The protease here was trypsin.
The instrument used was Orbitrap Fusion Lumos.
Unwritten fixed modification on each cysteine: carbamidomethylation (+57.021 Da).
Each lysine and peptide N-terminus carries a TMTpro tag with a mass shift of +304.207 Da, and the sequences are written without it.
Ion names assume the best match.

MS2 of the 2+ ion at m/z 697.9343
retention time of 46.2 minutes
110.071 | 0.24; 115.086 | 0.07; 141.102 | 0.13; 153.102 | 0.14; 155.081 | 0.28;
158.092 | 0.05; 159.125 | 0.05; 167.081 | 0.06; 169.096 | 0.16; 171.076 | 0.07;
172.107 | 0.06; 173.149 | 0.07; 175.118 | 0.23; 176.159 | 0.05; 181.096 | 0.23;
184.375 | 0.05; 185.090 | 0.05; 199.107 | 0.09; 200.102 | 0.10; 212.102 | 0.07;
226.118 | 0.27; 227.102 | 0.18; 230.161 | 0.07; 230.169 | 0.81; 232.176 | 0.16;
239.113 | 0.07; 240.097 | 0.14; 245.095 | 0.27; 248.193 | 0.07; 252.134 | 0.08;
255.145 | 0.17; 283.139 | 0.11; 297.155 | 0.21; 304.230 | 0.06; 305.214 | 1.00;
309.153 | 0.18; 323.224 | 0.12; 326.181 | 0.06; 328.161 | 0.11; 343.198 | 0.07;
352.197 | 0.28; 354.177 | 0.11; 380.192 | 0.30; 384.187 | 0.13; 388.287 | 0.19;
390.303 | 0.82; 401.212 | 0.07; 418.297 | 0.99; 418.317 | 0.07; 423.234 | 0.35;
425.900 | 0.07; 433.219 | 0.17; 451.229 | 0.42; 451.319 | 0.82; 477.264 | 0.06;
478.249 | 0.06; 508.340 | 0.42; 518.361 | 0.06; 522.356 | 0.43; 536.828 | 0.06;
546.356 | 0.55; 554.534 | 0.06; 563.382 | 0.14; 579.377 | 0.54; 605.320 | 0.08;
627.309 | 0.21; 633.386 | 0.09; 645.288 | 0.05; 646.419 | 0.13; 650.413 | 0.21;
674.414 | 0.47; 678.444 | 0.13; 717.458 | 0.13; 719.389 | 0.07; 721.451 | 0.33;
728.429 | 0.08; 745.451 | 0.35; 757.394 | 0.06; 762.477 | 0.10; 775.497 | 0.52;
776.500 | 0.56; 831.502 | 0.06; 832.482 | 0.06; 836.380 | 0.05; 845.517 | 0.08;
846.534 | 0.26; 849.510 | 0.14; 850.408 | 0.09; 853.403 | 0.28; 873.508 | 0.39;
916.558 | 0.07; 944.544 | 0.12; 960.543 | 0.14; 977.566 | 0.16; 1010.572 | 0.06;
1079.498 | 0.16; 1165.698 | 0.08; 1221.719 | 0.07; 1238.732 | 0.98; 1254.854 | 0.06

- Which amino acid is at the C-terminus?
  K, lysine.

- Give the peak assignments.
  305.214: cleaved tag; 418.297: b1; 390.303: a1; 451.319: y1; 546.356: b2; 674.414: b3; 522.356: y2; 873.508: b5; 745.451: b4; 721.451: y4; 650.413: y3; 977.566: y6; 960.543: y6-NH3; 849.510: y5; 717.458: a4; 646.419: a3; 944.544: b6; 328.161: internal-QQA; 633.386: y3-NH3; 845.517: a5; 728.429: b4-NH3; 832.482: y5-NH3; 518.361: a2

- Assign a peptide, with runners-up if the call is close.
  IQQAQAK
Confidence in the match: 0.99
Could also be: n/a

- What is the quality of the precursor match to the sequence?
  Error in ppm: +0.1 (calculated m/z 697.9342).